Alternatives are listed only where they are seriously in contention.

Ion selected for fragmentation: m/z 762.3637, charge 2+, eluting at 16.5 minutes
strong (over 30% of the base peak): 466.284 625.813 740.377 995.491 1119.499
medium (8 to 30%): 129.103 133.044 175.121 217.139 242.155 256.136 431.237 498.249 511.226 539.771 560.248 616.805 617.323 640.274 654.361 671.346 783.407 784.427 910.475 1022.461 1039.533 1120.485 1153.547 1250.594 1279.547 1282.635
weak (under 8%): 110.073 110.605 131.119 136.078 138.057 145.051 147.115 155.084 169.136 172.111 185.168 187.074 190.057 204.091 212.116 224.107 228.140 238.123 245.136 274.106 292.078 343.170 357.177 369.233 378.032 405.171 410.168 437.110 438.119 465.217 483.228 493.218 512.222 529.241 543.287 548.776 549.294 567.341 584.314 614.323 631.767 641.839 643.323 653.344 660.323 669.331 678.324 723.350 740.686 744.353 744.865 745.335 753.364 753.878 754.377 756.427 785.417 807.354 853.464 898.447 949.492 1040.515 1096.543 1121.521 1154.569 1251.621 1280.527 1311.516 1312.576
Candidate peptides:
1. EGSPGTPDESTPPPR | 0.99
Modifications: none; Formula: C63H98N18O26; Calculated mass: 1522.6900 Da; Precursor mass error: +15.0 ppm; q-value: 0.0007; Taxon: Homo sapiens; Precursor neutral mass: 1522.713 Da; Specificity: one end was not made by the enzyme
Peak labels: [(175.121, "y1 +R"), (369.233, "y3 +PP"), (466.284, "y4 +P"), (567.341, "y5 +T"), (654.361, "y6 +S"), (783.407, "y7 +E"), (898.447, "y8 +D"), (995.491, "y9 +P"), (498.249, "y9++"), (1096.543, "y10 +T"), (548.776, "y10++"), (1153.547, "y11 +G"), (1250.594, "y12 +P"), (625.813, "y12++"), (669.331, "y13++ +S"), (187.074, "b2 +EG"), (274.106, "b3 +S"), (529.241, "b6 +PGT"), (539.771, "y10-H2O++"), (616.805, "y12-H2O++"), (660.323, "y13-H2O++"), (410.168, "b5-H2O"), (511.226, "b6-H2O"), (753.364, "parent-H2O++")]

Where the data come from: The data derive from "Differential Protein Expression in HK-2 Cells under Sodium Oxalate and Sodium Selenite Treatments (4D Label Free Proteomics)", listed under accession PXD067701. Taxon: Homo sapiens. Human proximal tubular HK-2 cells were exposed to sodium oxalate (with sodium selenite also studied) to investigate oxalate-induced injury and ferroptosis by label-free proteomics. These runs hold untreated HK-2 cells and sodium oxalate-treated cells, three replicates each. Sample details: strain: HK-2; material: cells. Peptides were generated by digestion with trypsin. Instrument used: Q Exactive. Fragmentation used: HCD.